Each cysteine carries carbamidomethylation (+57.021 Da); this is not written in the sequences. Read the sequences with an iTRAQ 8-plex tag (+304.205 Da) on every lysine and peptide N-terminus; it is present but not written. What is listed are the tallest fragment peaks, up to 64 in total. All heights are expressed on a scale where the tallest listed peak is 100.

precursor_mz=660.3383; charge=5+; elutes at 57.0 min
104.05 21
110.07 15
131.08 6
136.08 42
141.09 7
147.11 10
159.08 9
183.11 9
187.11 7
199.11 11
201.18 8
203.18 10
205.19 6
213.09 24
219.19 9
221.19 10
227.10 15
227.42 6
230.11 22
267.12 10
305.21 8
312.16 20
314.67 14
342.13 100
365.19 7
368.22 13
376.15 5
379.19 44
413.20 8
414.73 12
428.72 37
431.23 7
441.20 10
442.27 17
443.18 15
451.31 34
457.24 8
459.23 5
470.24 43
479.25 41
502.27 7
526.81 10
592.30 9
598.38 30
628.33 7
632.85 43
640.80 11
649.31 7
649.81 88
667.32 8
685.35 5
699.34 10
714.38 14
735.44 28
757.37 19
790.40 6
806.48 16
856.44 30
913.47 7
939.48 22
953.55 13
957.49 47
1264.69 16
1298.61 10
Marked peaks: 451.31 y1 +K, 598.38 y2 +F, 735.44 y3 +H, 368.22 y3++, 806.48 y4 +A, 953.55 y5 +F, 526.81 y6++ +V, 1264.69 y8 +PD, 632.85 y8++, 714.38 y9++ +Y, 442.27 b1 +H, 628.33 b3 +GE, 314.67 b3++, 757.37 b4 +E, 379.19 b4++, 856.44 b5 +V, 428.72 b5++, 957.49 b6 +T, 479.25 b6++, 592.30 b8++ +PE, 1298.61 b9 +D, 649.81 b9++, 699.34 b10++ +V, 939.48 b6-H2O, 470.24 b6-H2O++, 640.80 b9-H2O++, 790.40 b12-H2O++, 131.08 internal SA-CO, 159.08 internal SA, 199.11 internal TP, 213.09 internal PD, 227.10 internal PE, 230.11 internal SAA, 312.16 internal PDV, 342.13 internal PED, 376.15 internal YPD, 441.20 internal PEDV, 104.05 imm(M), 110.07 imm(H), 136.08 imm(Y), 305.21 tag ion
Best hit: HGEEVTPEDVLSAAMYPDVFAHFK
Confidence: 0.99
Chemical formula: C136[13C]14H225N35[15N]2O44S | Explained intensity: 84% | Bond coverage: 16 of 23 | Source protein: Pyruvate carboxylase (PC, A0A8C2RKU1) | Position in protein: 1031-1054 | Precursor neutral mass: 3296.655 Da | Order not fixed by the main ion series: G2-E3, P7-E8, L11-M15, P17-D18

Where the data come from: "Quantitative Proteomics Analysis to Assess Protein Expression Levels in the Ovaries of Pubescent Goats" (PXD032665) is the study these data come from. The biological material was derived from Capra hircus. Conditions of this sample: strain: Anhui white goat; material: ovary; itraq mix: prepubertal and pubertal ovaries. Enzyme: trypsin. Data were collected on Q Exactive HF.